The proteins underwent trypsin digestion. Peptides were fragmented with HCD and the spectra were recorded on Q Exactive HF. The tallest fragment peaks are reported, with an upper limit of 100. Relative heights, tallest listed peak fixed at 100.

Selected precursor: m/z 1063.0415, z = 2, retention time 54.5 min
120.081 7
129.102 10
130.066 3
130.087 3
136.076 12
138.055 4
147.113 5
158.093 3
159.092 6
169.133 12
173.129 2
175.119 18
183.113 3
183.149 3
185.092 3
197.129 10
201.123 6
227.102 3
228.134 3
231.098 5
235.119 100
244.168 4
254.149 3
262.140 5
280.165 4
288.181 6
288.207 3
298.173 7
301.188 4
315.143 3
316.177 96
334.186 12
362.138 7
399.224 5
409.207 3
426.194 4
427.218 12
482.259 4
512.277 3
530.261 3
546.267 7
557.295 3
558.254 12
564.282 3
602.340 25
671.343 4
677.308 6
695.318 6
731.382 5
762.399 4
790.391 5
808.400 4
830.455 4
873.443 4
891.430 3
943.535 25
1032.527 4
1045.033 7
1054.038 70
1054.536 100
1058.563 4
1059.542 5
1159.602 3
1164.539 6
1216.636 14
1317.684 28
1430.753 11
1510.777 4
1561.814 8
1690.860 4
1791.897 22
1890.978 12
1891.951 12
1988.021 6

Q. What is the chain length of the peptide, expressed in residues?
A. 18 residues long.

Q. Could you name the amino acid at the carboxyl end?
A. Arginine, i.e. R.

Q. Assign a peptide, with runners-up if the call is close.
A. HPVTEMITGTDLVEWQLR
Confidence: almost certain

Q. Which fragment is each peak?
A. {"y1-NH3": 158.093, "imm. W": 159.092, "int(PV-CO)": 169.133, "int(VT-CO)": 173.129, "y1": 175.119, "int(VT-H2O)": 183.113, "int(PV)": 197.129, "int(VT)": 201.123, "int(TE)": 231.098, "b2": 235.119, "int(PVT-H2O)": 280.165, "y2": 288.207, "int(PVT)": 298.173, "int(WQ)": 315.143, "b3-H2O": 316.177, "b3": 334.186, "int(TEM)": 362.138, "int(PVTE)": 427.218, "b5-H2O": 546.267, "b5": 564.282, "y4": 602.340, "int(PVTEMI)": 671.343, "b6-H2O": 677.308, "b6": 695.318, "y5": 731.382, "b7-H2O": 790.391, "b7": 808.400, "y6": 830.455, "b8-H2O": 891.430, "y7": 943.535, "precursor-H2O++": 1054.038, "precursor-NH3++": 1054.536, "y8": 1058.563, "y9": 1159.602, "b11-H2O": 1164.539, "y10": 1216.636, "y11": 1317.684, "y12": 1430.753, "y13": 1561.814, "y14": 1690.860, "y15": 1791.897, "y16": 1890.978, "y17": 1988.021}

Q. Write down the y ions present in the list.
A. y1, y2, y4, y5, y6, y7, y8, y9, y10, y11, y12, y13, y14, y15, y16 and y17.

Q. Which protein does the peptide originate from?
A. Methylcrotonoyl-CoA carboxylase subunit alpha, mitochondrial (Mccc1, Q99MR8), residues 340 to 357.

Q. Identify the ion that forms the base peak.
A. m/z 1054.536 = precursor-NH3++; the whole peptide after loss of ammonia.

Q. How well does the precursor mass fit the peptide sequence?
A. Calc. m/z 1063.0410, error +0.5 ppm.